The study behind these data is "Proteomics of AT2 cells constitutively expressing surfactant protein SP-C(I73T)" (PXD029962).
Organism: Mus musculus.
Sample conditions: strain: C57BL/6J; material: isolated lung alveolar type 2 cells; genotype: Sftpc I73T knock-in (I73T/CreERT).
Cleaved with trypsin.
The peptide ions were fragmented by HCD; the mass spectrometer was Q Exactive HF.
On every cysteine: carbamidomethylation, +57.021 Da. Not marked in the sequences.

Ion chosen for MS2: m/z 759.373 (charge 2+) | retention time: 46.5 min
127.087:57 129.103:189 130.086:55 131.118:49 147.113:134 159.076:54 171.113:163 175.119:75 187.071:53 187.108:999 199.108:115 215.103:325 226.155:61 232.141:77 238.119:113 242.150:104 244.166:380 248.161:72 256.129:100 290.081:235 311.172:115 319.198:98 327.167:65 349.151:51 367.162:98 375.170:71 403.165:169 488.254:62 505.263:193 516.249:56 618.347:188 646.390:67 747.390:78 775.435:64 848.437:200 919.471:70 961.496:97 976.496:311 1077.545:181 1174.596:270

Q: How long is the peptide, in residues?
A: Peptide length = 15 residues.

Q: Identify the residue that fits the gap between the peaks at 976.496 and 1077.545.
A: Observed 101.049, residue mass 101.048, matched to threonine (T).

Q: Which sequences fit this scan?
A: DVEPTGATELGEATK (confidence 0.99)

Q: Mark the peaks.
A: 129.103 -> y1-H2O | 130.086 -> y1-NH3 | 147.113 -> y1 | 159.076 -> TG internal | 171.113 -> LG internal | 187.071 -> GE internal | 187.108 -> a2 | 199.108 -> PT internal | 215.103 -> b2 | 238.119 -> PTG-H2O internal | 248.161 -> y2 | 256.129 -> PTG internal | 319.198 -> y3 | 327.167 -> PTGA internal | 505.263 -> y5 | 618.347 -> y6 | 747.390 -> y7 | 848.437 -> y8 | 919.471 -> y9 | 976.496 -> y10 | 1077.545 -> y11 | 1174.596 -> y12

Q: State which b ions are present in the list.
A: b2.

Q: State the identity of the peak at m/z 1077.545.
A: m/z 1077.545 = y11; the last 11 residues (TGATELGEATK), charge 1+.

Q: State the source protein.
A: Glutamate rich 3 (Erich3, F6QRE9), residues 1305 to 1319.

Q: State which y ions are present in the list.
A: y1, y2, y3, y5, y6, y7, y8, y9, y10, y11 and y12.